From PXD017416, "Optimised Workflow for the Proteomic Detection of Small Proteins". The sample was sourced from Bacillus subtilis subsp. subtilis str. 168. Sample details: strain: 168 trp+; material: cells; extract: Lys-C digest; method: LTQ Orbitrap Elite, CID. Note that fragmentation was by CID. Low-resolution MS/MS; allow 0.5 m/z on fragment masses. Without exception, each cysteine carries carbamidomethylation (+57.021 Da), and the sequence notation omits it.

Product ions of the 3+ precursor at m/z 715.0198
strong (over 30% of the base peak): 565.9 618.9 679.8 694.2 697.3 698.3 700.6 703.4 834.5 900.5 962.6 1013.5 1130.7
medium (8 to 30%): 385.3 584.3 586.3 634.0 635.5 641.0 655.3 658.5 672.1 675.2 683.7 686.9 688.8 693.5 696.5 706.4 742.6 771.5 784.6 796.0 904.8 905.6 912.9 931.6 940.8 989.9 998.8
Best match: (carb)-HADSFGIELPAGAISVDWSK (very low)
Neutral mass: 2142.038 Da
Matched peaks: 565.9 is y11 2+, 655.3 is b13 2+, 658.5 is b6, 686.9 is y13 2+, 771.5 is b7, 796.0 is b16-H2O 2+, 834.5 is y7, 900.5 is b8, 905.6 is y8, 962.6 is y9, 1013.5 is b9, 1130.7 is y11